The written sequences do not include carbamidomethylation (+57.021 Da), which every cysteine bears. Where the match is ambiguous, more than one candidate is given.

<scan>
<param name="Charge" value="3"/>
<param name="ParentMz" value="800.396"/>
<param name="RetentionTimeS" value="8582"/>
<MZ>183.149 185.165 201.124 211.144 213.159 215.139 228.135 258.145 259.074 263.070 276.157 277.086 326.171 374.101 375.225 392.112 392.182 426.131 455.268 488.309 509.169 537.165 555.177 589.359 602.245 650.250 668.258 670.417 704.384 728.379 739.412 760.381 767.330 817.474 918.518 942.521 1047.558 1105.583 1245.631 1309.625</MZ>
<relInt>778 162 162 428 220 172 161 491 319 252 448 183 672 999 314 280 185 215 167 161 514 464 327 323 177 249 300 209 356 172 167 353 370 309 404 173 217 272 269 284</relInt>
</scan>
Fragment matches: {"183.149": "LP-CO internal", "185.165": "IV-CO internal", "211.144": "LP internal", "213.159": "IV internal", "215.139": "TI internal", "258.145": "y2-H2O", "259.074": "b2-H2O", "263.070": "M[Oxidation]D internal", "276.157": "y2", "277.086": "b2", "326.171": "PID internal", "374.101": "b3-H2O", "375.225": "y3", "392.112": "b3", "392.182": "DYI internal", "426.131": "M[Oxidation]DY internal", "488.309": "y4", "537.165": "b4-H2O", "555.177": "b4", "589.359": "y5", "650.250": "b5-H2O", "668.258": "b5", "704.384": "y6", "728.379": "y13-CH4SO++", "760.381": "y13++", "767.330": "b6", "817.474": "y7", "918.518": "y8", "1047.558": "y9", "1245.631": "y11-CH4SO", "1309.625": "y11"}
Proposed sequence: EM[Oxidation]DYIVLPIDM[Oxidation]ETIDTLVEK
Posterior probability: 99%
Mods: oxidation on M2 and oxidation on M11
Formula: C105H171N21O38S2
Monoisotopic mass: 2398.1535 Da
Cleavages seen: 15 of 19
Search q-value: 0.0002
From protein: Vitellogenin-5 (vit-5, P06125)
Neutral mass: 2398.166 Da
Order taken from the database: E1-M2, P8-I9, D10-M11, E19-K20

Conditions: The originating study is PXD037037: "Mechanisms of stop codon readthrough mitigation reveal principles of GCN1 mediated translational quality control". The study covers Caenorhabditis elegans and Homo sapiens. Digestion enzyme: trypsin. Acquisition details: instrument Q Exactive HF, fragmentation HCD.